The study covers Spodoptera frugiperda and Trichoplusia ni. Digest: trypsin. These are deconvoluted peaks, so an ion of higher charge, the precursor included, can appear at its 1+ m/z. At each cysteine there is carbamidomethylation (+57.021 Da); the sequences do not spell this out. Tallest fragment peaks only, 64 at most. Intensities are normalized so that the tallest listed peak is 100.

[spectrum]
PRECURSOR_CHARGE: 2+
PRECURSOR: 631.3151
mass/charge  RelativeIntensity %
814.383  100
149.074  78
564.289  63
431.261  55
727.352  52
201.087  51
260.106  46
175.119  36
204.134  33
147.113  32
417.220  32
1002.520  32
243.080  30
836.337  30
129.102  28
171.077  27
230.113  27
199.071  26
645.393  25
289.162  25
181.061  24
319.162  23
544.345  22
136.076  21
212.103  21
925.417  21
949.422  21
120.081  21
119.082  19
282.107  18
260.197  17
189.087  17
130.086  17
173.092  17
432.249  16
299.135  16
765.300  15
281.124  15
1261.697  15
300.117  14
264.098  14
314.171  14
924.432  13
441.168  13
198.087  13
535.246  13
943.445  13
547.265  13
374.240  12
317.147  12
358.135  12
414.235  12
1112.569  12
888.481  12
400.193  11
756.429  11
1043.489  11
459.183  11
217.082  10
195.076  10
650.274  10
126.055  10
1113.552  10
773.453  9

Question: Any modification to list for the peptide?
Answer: Nope.

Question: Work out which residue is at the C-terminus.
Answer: That is lysine (K).

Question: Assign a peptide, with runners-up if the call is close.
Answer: MQNDQTIGNLK
ID confidence: 99%

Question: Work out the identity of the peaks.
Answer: [(129.10, "y1-H2O"), (130.09, "y1-NH3"), (147.11, "y1"), (243.08, "b2-NH3"), (260.11, "b2"), (260.20, "y2"), (358.14, "internal-QND"), (374.24, "y3"), (414.24, "y4-NH3"), (431.26, "y4"), (459.18, "internal-NDQT"), (544.35, "y5"), (645.39, "y6"), (756.43, "y7-NH3"), (773.45, "y7"), (888.48, "y8"), (1002.52, "y9"), (1112.57, "y10-H2O"), (1113.55, "y10-NH3")]

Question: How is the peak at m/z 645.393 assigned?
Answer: Peak at m/z 645.393, assigned y6: the last 6 residues (TIGNLK), charge 1+.